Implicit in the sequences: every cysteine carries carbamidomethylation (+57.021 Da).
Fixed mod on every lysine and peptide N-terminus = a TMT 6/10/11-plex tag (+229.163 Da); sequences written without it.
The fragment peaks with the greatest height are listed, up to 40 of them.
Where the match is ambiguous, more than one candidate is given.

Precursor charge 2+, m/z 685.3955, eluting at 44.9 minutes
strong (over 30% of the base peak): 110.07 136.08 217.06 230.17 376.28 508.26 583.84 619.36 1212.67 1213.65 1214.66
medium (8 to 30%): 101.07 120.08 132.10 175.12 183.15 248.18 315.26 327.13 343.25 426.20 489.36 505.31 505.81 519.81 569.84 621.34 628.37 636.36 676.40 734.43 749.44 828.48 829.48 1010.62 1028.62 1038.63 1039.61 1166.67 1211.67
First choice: YDILMEK
Estimated confidence: 0.99
PTMs: only the fixed ones
Elemental formula: C57[13C]8H106N10[15N]2O17S
Precursor error: +2.6 ppm
Explained intensity: 32%
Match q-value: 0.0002
Protein match: General transcription factor 3C polypeptide 1 (Gtf3c1, Q63505)
Location: 255-261
Measured neutral mass: 1368.776 Da
Order not shown by the fragments: Y1-D2
Annotated peaks: 376.28 [y1] | 505.31 [y2] | 636.36 [y3] | 749.44 [y4] | 508.26 [b2] | 621.34 [b3] | 734.43 [b4] | 676.40 [precursor-H2O^2] | 136.08 [imm(Y)] | 230.17 [intact tag]

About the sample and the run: Sample origin: Rattus norvegicus. Experimental condition: material: adenohypophysis; multiplexed conditions: negative control and GnRH (gonadorelin) treated. Proteolysis: trypsin. The peptide ions were fragmented by HCD; the mass spectrometer was Q Exactive HF.